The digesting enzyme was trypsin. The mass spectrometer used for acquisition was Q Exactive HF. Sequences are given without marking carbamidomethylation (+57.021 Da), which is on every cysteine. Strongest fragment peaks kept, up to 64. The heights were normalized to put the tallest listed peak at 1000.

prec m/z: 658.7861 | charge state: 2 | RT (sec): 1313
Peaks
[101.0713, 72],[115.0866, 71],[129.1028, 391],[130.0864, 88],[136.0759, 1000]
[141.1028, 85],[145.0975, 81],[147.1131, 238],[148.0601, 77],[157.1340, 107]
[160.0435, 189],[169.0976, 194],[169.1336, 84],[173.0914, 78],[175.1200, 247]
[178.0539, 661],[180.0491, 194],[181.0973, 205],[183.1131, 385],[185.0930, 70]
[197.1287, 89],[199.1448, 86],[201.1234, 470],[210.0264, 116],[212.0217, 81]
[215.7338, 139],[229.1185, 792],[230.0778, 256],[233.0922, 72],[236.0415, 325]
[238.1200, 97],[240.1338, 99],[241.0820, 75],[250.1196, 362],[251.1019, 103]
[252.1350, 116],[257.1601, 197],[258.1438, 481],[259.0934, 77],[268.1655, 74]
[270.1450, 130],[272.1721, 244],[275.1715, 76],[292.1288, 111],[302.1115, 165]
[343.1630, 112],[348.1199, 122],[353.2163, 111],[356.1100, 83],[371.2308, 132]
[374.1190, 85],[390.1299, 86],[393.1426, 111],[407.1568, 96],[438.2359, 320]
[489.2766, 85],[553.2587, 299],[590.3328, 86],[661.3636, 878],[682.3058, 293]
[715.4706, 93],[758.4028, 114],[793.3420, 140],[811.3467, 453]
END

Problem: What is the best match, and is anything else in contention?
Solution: IDNYEEDYQK
Est. probability: 0.99

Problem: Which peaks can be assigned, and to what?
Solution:
101.0713 → Imm-Q
129.1028 → y1-H2O
130.0864 → y1-NH3
136.0759 → Imm-Y
147.1131 → y1
201.1234 → a2
229.1185 → b2
257.1601 → y2-H2O
258.1438 → y2-NH3
275.1715 → y2
343.1630 → b3
356.1100 → internal EED-H2O
374.1190 → internal EED
393.1426 → internal DNY
407.1568 → internal NYE
438.2359 → y3
553.2587 → y4
682.3058 → y5
793.3420 → y6-H2O
811.3467 → y6

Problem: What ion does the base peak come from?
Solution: m/z 136.0759 = Imm-Y; the immonium ion of tyrosine.

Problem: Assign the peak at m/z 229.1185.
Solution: m/z: 229.1185 | Ion: b2 | Description: the first 2 residues (ID), charge 1+